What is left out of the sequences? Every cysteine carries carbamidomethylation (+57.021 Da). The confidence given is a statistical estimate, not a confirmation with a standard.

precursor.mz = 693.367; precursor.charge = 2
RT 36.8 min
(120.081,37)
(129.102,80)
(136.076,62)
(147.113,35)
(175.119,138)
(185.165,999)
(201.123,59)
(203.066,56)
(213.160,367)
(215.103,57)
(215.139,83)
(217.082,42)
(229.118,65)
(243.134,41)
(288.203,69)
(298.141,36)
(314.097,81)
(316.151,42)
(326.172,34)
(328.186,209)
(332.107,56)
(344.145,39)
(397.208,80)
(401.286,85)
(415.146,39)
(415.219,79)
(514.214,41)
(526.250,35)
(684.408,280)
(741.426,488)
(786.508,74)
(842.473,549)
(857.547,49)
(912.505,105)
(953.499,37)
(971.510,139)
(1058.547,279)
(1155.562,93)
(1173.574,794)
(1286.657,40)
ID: VIDSETGPGEILR (99%)
Modified residues: none | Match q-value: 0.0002 | Observed mass: 1384.719 Da | Stretches of unproven order: P8-E10
Peak annotations: 185.165 = a2 | 1173.574 = y11 | 842.473 = y8 | 741.426 = y7 | 213.160 = b2 | 684.408 = y6 | 1058.547 = y10 | 328.186 = b3 | 971.510 = y9 | 175.119 = y1 | 1155.562 = y11-18 | 401.286 = y3 | 215.139 = internal EI-28 | 314.097 = internal DSE-18 | 397.208 = b4-18 | 415.219 = b4 | 288.203 = y2 | 229.118 = internal ID | 201.123 = internal ID-28 | 332.107 = internal DSE | 203.066 = internal DS | 217.082 = internal SE | 316.151 = internal IDS | 243.134 = internal EI | 1286.657 = y12 | 953.499 = y9-18 | 298.141 = internal IDS-18 | 526.250 = b5-18

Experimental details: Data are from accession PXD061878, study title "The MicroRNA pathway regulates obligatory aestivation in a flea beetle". Sample origin: Psylliodes chrysocephalus. The protein sample was treated with trypsin for digestion. How were the spectra acquired? On Q Exactive, using HCD.